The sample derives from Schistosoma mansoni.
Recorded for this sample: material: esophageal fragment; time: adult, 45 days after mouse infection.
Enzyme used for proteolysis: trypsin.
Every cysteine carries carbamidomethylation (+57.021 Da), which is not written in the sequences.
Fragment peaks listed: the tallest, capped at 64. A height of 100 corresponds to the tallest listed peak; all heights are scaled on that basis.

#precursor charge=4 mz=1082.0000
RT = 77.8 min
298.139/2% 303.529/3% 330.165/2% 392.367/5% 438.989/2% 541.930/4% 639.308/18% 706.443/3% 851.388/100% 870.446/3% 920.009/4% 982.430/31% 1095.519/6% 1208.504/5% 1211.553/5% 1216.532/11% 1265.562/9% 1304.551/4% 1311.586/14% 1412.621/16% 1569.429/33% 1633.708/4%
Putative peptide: LINYSMDHSQDELSPFHAETDVVANVTTDLMPDFTESR (confidence 0.60) or anything else (confidence 0.40)
Peaks accounted for:
mz,ion
639.31,y5
851.39,y7
982.43,y8
1095.52,y9
1311.59,y11
1412.62,y12
1304.55,b11
1633.71,b14
1265.56,b22++
330.17,int ELS